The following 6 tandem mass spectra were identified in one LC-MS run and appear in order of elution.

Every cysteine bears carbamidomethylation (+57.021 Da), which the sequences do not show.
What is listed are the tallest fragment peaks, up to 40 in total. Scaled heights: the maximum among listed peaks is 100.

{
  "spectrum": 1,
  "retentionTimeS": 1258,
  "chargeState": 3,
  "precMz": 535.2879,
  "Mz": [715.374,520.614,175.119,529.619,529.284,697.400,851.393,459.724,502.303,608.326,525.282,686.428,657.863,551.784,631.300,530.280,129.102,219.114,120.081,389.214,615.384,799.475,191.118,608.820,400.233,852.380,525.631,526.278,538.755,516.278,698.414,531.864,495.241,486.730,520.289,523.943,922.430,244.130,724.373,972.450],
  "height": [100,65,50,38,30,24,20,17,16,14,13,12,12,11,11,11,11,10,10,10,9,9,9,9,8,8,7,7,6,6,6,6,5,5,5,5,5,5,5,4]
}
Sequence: TRRSNSSEALLVDR
Probability: 90%
Peak identities:
| m/z | ion |
|---|---|
| 175.12 | y1 |
| 389.21 | y3 |
| 459.72 | b8^2+ |
| 486.73 | b9-17^2+ |
| 495.24 | b9^2+ |
| 502.30 | y4 |
| 529.28 | prec-18^3+ |
| 529.62 | prec-17^3+ |
| 551.78 | b10^2+ |
| 608.33 | b11^2+ |
| 615.38 | y5 |
| 657.86 | b12^2+ |
| 715.37 | b13^2+ |
| 972.45 | b9-17 |

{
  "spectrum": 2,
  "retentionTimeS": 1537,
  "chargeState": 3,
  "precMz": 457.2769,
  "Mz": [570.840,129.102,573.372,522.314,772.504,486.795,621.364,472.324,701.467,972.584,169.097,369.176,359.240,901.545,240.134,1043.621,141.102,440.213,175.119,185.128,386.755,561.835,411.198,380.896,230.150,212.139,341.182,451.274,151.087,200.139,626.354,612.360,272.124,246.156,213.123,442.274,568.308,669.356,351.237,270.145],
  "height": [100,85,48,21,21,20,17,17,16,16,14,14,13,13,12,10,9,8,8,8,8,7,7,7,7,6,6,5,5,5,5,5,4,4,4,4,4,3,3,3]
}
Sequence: KTPAAEAKTLLAR
Probability: 99%
Peak identities:
| m/z | ion |
|---|---|
| 141.10 | PA-28 internal |
| 169.10 | PA internal |
| 175.12 | y1 |
| 185.13 | LA internal |
| 200.14 | AK internal |
| 212.14 | b2-18 |
| 213.12 | b2-17 |
| 230.15 | b2 |
| 240.13 | PAA internal |
| 246.16 | y2 |
| 270.15 | TPA internal |
| 272.12 | AAE internal |
| 341.18 | TPAA internal |
| 351.24 | y6^2+ |
| 359.24 | y3 |
| 369.18 | PAAE internal |
| 380.90 | y11^3+ |
| 386.76 | y7^2+ |
| 440.21 | PAAEA internal |
| 442.27 | y8-18^2+ |
| 451.27 | y8^2+ |
| 472.32 | y4 |
| 486.80 | y9^2+ |
| 522.31 | y10^2+ |
| 561.84 | y11-18^2+ |
| 568.31 | PAAEAK internal |
| 570.84 | y11^2+ |
| 573.37 | y5 |
| 612.36 | y12-18^2+ |
| 621.36 | y12^2+ |
| 669.36 | b7 |
| 701.47 | y6 |
| 772.50 | y7 |
| 901.55 | y8 |
| 972.58 | y9 |
| 1043.62 | y10 |

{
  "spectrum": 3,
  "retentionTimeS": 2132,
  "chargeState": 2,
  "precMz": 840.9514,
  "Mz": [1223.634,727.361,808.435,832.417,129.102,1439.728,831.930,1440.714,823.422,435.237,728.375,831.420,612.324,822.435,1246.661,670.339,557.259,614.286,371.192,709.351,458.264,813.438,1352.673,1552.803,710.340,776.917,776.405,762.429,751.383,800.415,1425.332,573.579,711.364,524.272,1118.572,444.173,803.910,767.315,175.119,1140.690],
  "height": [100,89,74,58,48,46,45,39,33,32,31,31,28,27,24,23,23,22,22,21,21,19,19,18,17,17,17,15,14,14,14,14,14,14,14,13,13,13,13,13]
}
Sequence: KLSEPSSLQYLPYR
Probability: 90%
Peak identities:
| m/z | ion |
|---|---|
| 175.12 | y1 |
| 435.24 | y3 |
| 458.26 | b4 |
| 612.32 | y10^2+ |
| 711.36 | b7-18 |
| 776.92 | y13^2+ |
| 831.93 | prec-18^2+ |
| 1223.63 | y10 |
| 1246.66 | b11 |
| 1352.67 | y11 |
| 1439.73 | y12 |
| 1552.80 | y13 |

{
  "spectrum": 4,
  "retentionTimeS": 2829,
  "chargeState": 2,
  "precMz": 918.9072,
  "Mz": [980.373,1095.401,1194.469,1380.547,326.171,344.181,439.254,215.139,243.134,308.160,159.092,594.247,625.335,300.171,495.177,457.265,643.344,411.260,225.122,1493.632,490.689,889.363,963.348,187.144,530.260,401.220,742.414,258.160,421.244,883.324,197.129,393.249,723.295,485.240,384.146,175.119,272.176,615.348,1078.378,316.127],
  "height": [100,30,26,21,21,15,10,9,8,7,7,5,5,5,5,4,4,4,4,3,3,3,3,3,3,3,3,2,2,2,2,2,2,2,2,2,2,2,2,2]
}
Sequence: ELTLWVDPCEVCCR
Probability: 99%
Peak identities:
| m/z | ion |
|---|---|
| 159.09 | imm. W |
| 175.12 | y1 |
| 215.14 | a2 |
| 225.12 | b2-18 |
| 243.13 | b2 |
| 272.18 | LW-28 internal |
| 300.17 | LW internal |
| 326.17 | b3-18 |
| 344.18 | b3 |
| 401.22 | TLW internal |
| 439.25 | b4-18 |
| 457.27 | b4 |
| 490.69 | y7^2+ |
| 495.18 | y3 |
| 594.25 | y4 |
| 615.35 | a5 |
| 625.34 | b5-18 |
| 643.34 | b5 |
| 723.30 | y5 |
| 742.41 | b6 |
| 883.32 | y6 |
| 963.35 | y7-17 |
| 980.37 | y7 |
| 1078.38 | y8-17 |
| 1095.40 | y8 |
| 1194.47 | y9 |
| 1380.55 | y10 |
| 1493.63 | y11 |

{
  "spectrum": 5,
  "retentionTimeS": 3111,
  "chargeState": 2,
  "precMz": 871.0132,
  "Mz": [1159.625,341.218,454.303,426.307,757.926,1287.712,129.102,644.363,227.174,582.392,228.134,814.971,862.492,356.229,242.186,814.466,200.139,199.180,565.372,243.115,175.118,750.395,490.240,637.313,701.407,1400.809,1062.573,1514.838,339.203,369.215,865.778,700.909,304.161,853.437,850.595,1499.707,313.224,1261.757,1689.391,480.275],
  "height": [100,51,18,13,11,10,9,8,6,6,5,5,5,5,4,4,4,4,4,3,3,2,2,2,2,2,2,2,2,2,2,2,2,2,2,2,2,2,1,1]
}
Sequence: ILNLKPAQLLFWER
Probability: 99%
Peak identities:
| m/z | ion |
|---|---|
| 175.12 | y1 |
| 199.18 | a2 |
| 200.14 | LN-28 internal |
| 227.17 | b2 |
| 228.13 | LN internal |
| 242.19 | LK internal |
| 304.16 | y2 |
| 313.22 | a3 |
| 341.22 | b3 |
| 356.23 | NLK internal |
| 426.31 | a4 |
| 454.30 | b4 |
| 490.24 | y3 |
| 565.37 | b5-17 |
| 582.39 | b5 |
| 637.31 | y4 |
| 644.36 | y10^2+ |
| 700.91 | y11^2+ |
| 701.41 | y11^2+ M+1 |
| 750.40 | y5 |
| 757.93 | y12^2+ |
| 814.47 | y13^2+ |
| 814.97 | y13^2+ M+1 |
| 862.49 | prec-17^2+ |
| 1062.57 | y8 |
| 1159.63 | y9 |
| 1287.71 | y10 |
| 1400.81 | y11 |
| 1514.84 | y12 |

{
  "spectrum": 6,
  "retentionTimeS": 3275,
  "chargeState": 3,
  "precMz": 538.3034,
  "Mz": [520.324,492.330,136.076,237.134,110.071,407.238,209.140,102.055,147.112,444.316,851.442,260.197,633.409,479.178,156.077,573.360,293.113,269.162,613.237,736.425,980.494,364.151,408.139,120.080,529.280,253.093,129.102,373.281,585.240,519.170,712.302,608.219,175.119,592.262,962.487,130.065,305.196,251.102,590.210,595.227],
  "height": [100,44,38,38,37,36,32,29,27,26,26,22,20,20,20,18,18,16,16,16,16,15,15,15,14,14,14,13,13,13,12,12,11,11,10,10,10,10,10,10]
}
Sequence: HVLGLIEDYEALLK
Probability: 99%
Peak identities:
| m/z | ion |
|---|---|
| 102.06 | imm. E |
| 110.07 | imm. H |
| 129.10 | y1-18 |
| 136.08 | imm. Y |
| 147.11 | y1 |
| 209.14 | a2 |
| 237.13 | b2 |
| 260.20 | y2 |
| 293.11 | YE internal |
| 364.15 | YEA internal |
| 373.28 | y3 |
| 407.24 | b4 |
| 408.14 | EDY internal |
| 444.32 | y4 |
| 479.18 | DYEA internal |
| 492.33 | a5 |
| 520.32 | b5 |
| 573.36 | y5 |
| 633.41 | b6 |
| 736.43 | y6 |
| 962.49 | y8-18 |
| 980.49 | y8 |

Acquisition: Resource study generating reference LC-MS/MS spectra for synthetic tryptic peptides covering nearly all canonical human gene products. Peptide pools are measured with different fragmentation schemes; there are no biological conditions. Experimental condition: run type: standard. Note that fragmentation was by HCD. No biological sample was used; the peptides were synthesised.